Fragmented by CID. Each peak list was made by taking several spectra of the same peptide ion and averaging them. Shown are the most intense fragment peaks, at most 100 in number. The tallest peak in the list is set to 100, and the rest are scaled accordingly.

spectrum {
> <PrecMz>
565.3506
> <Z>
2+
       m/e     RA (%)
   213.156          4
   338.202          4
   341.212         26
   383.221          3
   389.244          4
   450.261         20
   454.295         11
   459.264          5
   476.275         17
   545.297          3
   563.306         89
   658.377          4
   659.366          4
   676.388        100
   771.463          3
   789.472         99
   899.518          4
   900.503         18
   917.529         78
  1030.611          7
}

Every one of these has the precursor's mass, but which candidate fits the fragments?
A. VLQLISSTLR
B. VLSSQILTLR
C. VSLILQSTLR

Selected: A, VLQLISSTLR. Matching the b and y ions to the spectrum gives 11 for A, 5 for B and 3 for C.

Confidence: 99%
Interpreted peaks: y3 389.244, y4 476.275, y5 563.306, y6 676.388, y7 789.472, y8 917.529, y8++ 459.264, y9 1030.611, b2 213.156, b3 341.212, b4 454.295, y5-H2O 545.297, y6-H2O 658.377, y6-NH3 659.366, y7-H2O 771.463, y8-H2O 899.518, y8-NH3 900.503, y8-H2O++ 450.261